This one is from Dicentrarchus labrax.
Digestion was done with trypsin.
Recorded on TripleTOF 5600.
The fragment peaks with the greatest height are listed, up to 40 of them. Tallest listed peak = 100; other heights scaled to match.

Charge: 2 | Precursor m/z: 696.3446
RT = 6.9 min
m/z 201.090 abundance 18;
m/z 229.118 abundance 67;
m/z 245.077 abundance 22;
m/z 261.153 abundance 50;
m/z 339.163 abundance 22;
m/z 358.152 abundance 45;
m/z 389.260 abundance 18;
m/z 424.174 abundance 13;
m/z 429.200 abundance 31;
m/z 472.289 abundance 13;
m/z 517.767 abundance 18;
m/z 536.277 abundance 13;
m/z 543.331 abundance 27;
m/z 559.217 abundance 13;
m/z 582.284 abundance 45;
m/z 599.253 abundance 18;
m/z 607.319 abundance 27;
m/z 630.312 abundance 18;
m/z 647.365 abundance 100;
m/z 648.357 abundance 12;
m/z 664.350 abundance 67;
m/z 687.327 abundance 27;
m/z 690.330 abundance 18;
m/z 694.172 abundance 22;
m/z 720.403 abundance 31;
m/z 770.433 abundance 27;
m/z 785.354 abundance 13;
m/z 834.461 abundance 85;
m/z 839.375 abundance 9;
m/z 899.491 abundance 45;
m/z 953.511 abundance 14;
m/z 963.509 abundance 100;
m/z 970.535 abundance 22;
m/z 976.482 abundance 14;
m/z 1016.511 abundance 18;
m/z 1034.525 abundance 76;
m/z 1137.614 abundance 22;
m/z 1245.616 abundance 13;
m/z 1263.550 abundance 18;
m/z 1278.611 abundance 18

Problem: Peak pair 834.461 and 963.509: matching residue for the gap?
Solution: Here the gap is 129.048, a match for glutamate (E) with its residue mass of 129.043.

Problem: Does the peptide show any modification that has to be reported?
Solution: Modified: yes (oxidation on M9).

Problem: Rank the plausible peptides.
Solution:
1. LDEAENLAM(+15.99)KGGK	99%

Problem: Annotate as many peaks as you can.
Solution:
* 229.118 = b2
* 245.077 = internal-DE
* 261.153 = y3
* 429.200 = b4
* 517.767 = y10++
* 536.277 = y5
* 582.284 = y11++
* 607.319 = y6
* 687.327 = precursor-H2O++
* 720.403 = y7
* 785.354 = b7
* 834.461 = y8
* 839.375 = b8-NH3
* 899.491 = y9-CH4SO
* 963.509 = y9
* 1016.511 = y10-H2O
* 1034.525 = y10
* 1278.611 = y12